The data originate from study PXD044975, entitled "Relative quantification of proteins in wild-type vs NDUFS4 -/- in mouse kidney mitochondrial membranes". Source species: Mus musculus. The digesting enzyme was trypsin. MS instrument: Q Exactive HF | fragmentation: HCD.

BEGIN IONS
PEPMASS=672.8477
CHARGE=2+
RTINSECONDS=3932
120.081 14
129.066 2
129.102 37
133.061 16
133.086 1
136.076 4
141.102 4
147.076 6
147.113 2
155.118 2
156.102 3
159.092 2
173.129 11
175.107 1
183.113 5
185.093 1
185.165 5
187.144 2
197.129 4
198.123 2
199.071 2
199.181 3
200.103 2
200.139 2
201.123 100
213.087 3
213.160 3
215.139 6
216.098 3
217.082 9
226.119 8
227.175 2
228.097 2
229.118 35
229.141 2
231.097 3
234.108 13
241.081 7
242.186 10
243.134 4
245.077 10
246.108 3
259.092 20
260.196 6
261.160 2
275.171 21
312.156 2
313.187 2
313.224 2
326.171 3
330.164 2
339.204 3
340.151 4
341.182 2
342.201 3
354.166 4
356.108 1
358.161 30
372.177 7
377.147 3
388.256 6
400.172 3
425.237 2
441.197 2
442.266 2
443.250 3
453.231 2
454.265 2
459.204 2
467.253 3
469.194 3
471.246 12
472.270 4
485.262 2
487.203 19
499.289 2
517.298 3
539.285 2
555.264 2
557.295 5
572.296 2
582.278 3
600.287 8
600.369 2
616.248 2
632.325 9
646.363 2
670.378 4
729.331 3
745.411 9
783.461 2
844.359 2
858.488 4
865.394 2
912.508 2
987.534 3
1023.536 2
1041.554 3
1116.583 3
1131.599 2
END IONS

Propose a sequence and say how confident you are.
DIEEIIDELKAG - 99%

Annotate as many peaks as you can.
129.066 (y_2-18) | 147.076 (y_2) | 199.181 (II-28 internal) | 200.139 (KA internal) | 201.123 (a_2) | 215.139 (IE-28 internal) | 217.082 (DE-28 internal) | 227.175 (II internal) | 229.118 (b_2) | 231.097 (EE-28 internal) | 241.081 (EE-18 internal) | 242.186 (LK internal) | 243.134 (IE internal) | 245.077 (DE internal) | 259.092 (EE internal) | 275.171 (y_3) | 313.224 (LKA internal) | 330.164 (a_3) | 340.151 (b_3-18) | 342.201 (IID internal) | 354.166 (IEE-18 internal) | 358.161 (b_3) | 372.177 (IEE internal) | 388.256 (y_4) | 442.266 (ELKA internal) | 469.194 (b_4-18) | 471.246 (EIID internal) | 485.262 (y_9-18^2) | 487.203 (b_4) | 499.289 (y_5-18) | 517.298 (y_5) | 572.296 (a_5) | 582.278 (b_5-18) | 600.287 (b_5) | 632.325 (y_6) | 745.411 (y_7) | 858.488 (y_8) | 987.534 (y_9) | 1116.583 (y_10)

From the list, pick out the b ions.
b2, b3, b4 and b5.

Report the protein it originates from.
NADH dehydrogenase [ubiquinone] flavoprotein 2, mitochondrial (Ndufv2, Q9D6J6), residues 199 to 210.